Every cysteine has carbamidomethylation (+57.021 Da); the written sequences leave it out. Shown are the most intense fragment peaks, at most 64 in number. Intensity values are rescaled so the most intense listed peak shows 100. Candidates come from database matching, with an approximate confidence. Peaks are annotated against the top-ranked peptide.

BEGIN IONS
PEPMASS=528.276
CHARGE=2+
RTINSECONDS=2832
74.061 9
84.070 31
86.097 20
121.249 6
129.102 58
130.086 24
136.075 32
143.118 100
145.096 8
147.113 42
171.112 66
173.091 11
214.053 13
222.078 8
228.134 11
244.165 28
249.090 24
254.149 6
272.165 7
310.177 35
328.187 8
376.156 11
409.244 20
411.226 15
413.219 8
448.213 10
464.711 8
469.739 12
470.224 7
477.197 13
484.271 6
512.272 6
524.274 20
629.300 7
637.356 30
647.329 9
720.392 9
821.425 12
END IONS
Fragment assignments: 147.113 (y1 +K) | 310.177 (y2 +Y) | 409.244 (y3 +V) | 524.274 (y4 +D) | 637.356 (y5 +I) | 171.112 (b2 +VA) | 272.165 (b3 +T) | 129.102 (y1-H2O) | 130.086 (y1-NH3) | 720.392 (y6-CH4SO) | 469.739 (y8-H2O²⁺) | 470.224 (y8-NH3²⁺) | 254.149 (b3-H2O) | 629.300 (b6-H2O) | 143.118 (a2) | 244.165 (a3) | 145.096 (AT-CO internal) | 173.091 (AT internal) | 249.090 (TM(+15.99) internal) | 328.187 (IDV internal) | 376.156 (M(+15.99)ID internal) | 74.061 (Imm-T) | 86.097 (Imm-L/I) | 136.075 (Imm-Y)
Candidate: VATM(+15.99)IDVYK, 99%
Mods: oxidation on M4
Chemical formula: C47H78N10O15S
Calculated monoisotopic mass: 1054.5369 Da
Bond coverage: 7 of 8
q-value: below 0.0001
Taxon: Streptococcus pneumoniae
Observed mass: 1054.537 Da

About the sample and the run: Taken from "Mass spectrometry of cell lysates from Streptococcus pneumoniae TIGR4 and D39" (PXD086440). Species listed for the study: Streptococcus pneumoniae TIGR4 and Streptococcus pneumoniae D39. Experimental condition: strain: D39; genotype: wild type; material: cell lysate; extract: size-exclusion fractions 4-5, >10 kDa, SDS-PAGE band. The digest was prepared with trypsin. Recorded on Q Exactive HF.